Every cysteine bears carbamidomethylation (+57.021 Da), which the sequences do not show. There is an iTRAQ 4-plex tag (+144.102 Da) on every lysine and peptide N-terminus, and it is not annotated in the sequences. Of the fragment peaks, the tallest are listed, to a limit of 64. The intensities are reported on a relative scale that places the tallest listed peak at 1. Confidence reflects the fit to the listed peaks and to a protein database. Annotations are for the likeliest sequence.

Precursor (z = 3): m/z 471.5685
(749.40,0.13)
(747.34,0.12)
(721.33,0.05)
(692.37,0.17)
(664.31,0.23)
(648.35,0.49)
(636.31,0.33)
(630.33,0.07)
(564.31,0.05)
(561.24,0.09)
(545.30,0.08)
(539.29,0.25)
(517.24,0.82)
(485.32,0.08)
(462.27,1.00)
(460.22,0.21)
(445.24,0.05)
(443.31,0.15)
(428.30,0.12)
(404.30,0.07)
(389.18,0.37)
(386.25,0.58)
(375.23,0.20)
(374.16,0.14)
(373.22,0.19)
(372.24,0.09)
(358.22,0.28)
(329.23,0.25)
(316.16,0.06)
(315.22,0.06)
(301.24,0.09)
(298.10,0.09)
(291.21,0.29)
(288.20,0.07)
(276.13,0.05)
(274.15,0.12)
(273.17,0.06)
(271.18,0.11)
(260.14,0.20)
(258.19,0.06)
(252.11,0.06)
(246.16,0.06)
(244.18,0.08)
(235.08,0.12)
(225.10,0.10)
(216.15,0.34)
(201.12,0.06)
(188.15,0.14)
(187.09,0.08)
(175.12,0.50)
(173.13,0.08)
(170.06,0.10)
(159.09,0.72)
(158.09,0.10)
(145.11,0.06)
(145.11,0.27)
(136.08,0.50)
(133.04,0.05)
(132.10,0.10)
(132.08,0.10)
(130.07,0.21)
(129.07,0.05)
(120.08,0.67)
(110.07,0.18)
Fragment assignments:
ion	m/z
Imm-F	120.08
internal AG	129.07
whole tag	145.11
y1-NH3	158.09
Imm-W	159.09
internal SL-CO	173.13
y1	175.12
internal SL	201.12
a1	246.16
y2-NH3	271.18
b1	274.15
internal AGF	276.13
y2	288.20
y5-NH3++	316.16
y3	375.23
b2	389.18
y4-NH3	445.24
b3	460.22
y4	462.27
b4	517.24
y5-H2O	630.33
a5	636.31
y5	648.35
b5	664.31
b6-H2O	747.34
y6	749.40
Best candidate: EDAGFTWSSLR (prob. 99%)
Modified residues: only the fixed ones; Intensity explained: 55%; Bond coverage: 10 of 10; From protein: Lactotransferrin (Ltf, P08071); Location: 460-470; Species: Mus musculus; Measured neutral mass: 1411.684 Da

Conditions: This sample is of Mus musculus origin. Sample details: material: sperm; itraq mix: Cmtm4 knockout and wild type. enzyme=trypsin. Note that the instrument was Q Exactive.